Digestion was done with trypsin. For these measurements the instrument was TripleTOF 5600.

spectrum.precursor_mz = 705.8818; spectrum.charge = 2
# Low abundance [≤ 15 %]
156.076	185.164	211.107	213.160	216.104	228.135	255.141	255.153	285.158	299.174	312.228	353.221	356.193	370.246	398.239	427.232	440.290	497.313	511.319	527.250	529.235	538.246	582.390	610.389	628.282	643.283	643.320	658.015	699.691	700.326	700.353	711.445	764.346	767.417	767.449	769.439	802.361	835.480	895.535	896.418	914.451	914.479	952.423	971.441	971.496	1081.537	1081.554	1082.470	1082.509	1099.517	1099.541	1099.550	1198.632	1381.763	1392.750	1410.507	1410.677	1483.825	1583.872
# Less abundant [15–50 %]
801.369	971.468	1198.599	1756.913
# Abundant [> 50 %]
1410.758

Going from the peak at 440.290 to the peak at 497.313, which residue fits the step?
For a gap of 57.023, the match is glycine (G), with residue mass 57.021.

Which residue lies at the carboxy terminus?
H, that is, histidine.

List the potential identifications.
VIVQGITGSEATVH
How sure: near certain
Other contenders: none in contention

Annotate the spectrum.
156.076 y1 +H
255.141 y2 +V
356.193 y3 +T
427.232 y4 +A
643.320 y6 +SE
700.326 y7 +G
801.369 y8 +T
914.451 y9 +I
971.468 y10 +G
1099.541 y11 +Q
1198.599 y12 +V
213.160 b2 +VI
312.228 b3 +V
440.290 b4 +Q
497.313 b5 +G
610.389 b6 +I
711.445 b7 +T
538.246 y5-H2O
896.418 y9-H2O
1081.537 y11-H2O
1082.509 y11-NH3
185.164 a2
582.390 a6
1410.758 precursor
285.158 int(VQG)
299.174 int(QGI)
398.239 int(IVQG)
802.361 y8 isotope